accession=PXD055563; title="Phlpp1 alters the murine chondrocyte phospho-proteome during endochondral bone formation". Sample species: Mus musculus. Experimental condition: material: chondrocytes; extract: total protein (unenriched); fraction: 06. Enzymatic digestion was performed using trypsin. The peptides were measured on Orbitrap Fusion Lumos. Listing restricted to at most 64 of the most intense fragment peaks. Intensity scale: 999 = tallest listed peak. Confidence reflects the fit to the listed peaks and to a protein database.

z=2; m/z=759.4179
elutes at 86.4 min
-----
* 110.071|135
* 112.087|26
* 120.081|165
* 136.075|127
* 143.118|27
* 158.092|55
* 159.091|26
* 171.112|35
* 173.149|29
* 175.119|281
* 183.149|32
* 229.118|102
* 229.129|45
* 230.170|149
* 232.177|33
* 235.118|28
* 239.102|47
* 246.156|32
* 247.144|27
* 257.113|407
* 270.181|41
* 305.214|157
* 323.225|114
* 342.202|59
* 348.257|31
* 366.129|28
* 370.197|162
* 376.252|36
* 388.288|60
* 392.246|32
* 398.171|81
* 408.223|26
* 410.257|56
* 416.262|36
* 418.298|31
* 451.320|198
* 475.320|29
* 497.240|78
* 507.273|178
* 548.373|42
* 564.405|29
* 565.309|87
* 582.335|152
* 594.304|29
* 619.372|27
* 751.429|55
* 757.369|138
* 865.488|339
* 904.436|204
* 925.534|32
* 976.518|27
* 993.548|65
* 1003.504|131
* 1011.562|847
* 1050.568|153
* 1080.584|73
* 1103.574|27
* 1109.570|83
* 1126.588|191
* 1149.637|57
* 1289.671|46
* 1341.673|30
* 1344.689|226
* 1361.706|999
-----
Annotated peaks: 175.12 = y1; 246.16 = y2; 416.26 = y4; 1011.56 = y9; 1126.59 = y10; 392.25 = b1; 507.27 = b2; 594.30 = b3; 757.37 = b4; 904.44 = b5; 1003.50 = b6; 158.09 = y1-NH3; 229.13 = y2-NH3; 993.55 = y9-H2O; 1109.57 = y10-NH3; 270.18 = int VVA; 366.13 = int N[Deamidated]SY; 398.17 = int SYF; 497.24 = int SYFV; 112.09 = imm. R-NH3; 120.08 = imm. F; 136.08 = imm. Y; 305.21 = cleaved tag
Top hit: [TMTpro]-SN[Deamidated]SYFVVAVAR
Match confidence: 0.99
Alternatives: none close
Molecular formula: C63[13C]7H109N15[15N]2O20; Monoisotopic mass: 1516.8210 Da; Precursor mass error: +0.1 ppm; Cleavages seen: 9 of 10; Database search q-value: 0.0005; Source protein: Melanotransferrin (Meltf, Q9R0R1); Location: 448-458; Neutral mass: 1516.821 Da; Order taken from the database: A8-V9